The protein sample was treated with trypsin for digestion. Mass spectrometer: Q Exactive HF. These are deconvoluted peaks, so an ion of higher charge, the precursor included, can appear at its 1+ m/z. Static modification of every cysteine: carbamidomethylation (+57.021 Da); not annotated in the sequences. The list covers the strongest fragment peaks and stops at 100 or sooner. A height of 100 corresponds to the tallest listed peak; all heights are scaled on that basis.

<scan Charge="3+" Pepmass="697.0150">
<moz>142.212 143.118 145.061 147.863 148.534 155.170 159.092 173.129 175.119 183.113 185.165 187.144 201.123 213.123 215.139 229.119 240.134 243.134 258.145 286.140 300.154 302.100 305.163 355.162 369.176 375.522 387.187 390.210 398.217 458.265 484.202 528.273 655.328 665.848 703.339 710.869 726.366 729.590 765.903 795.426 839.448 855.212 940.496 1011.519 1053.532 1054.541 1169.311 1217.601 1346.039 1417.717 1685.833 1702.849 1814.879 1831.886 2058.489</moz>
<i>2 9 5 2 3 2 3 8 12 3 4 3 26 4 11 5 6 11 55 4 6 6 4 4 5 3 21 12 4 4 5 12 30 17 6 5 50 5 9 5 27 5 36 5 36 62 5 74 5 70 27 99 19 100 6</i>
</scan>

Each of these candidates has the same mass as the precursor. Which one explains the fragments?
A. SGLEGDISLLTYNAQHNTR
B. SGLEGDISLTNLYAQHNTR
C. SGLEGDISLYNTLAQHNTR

Best fit: C

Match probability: 99%
Identified fragments:
175.119 → y1
390.210 → y3
655.328 → y5
726.366 → y6
839.448 → y7
940.496 → y8
1054.541 → y9
1217.601 → y10
665.848 → y11^2+
1417.717 → y12
765.903 → y13^2+
1702.849 → y15
1831.886 → y16
145.061 → b2
258.145 → b3
387.187 → b4
1685.833 → y15-NH3
1814.879 → y16-NH3
240.134 → b3-H2O
369.176 → b4-H2O
173.129 → internal-IS-CO
183.113 → internal-IS-H2O
187.144 → internal-TL-CO
201.123 → internal-IS
215.139 → internal-TL
229.119 → internal-DI
243.134 → internal-LE
286.140 → internal-GDI
300.154 → internal-GLE
302.100 → internal-EGD